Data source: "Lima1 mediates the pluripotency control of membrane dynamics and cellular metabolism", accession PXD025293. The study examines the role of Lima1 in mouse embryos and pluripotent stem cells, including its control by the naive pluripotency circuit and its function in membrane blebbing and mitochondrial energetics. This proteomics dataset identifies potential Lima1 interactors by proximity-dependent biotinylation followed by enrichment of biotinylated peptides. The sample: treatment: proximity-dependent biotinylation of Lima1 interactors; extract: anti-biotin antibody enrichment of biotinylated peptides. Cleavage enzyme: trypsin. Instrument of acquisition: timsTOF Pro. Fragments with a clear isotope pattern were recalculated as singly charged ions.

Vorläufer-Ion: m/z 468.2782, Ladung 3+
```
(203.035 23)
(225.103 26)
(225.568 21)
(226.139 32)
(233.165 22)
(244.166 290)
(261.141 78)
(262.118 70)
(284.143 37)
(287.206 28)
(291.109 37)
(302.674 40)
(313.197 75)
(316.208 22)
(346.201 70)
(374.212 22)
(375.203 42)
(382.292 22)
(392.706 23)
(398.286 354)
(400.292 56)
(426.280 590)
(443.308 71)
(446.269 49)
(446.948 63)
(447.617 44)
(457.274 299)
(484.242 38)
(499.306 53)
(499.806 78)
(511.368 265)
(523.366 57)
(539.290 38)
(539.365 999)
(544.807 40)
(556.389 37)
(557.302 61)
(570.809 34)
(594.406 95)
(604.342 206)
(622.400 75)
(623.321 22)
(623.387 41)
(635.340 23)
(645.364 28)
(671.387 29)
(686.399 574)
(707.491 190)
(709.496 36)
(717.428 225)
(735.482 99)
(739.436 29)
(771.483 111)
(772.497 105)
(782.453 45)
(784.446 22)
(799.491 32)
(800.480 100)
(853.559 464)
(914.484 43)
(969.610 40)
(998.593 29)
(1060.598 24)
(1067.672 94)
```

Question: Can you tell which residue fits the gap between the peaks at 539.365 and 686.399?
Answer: Subtraction gives 147.034, which matches the residue mass of methionine (M) with oxidation (147.035).

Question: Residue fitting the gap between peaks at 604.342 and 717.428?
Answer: The step is 113.086; leucine or isoleucine (L/I) has residue mass 113.084 and matches it.

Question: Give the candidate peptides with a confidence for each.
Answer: RGVLLM[Oxidation]LFGGVPK
Confidence: firm
Alternatives: -

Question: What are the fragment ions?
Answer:
b5	539.365
b4	426.280
b6	686.399
a4	398.286
y5	457.274
y2	244.166
a5	511.368
y7	717.428
y6	604.342
a7	771.483
b7-CH4SO	735.482
b3	313.197
b6-CH4SO	622.400
internal FGG	262.118
prec-CH4SO(3+)	446.948
b7-NH3	782.453
internal LFGG	375.203
y6(2+)	302.674
b7	799.491
b10	1060.598
internal LLM[Oxidation]	374.212

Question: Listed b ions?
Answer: b3, b4, b5, b6, b7 and b10.

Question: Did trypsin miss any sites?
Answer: Yes, 1: after R1.

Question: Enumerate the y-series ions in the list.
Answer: y2, y5, y6 and y7.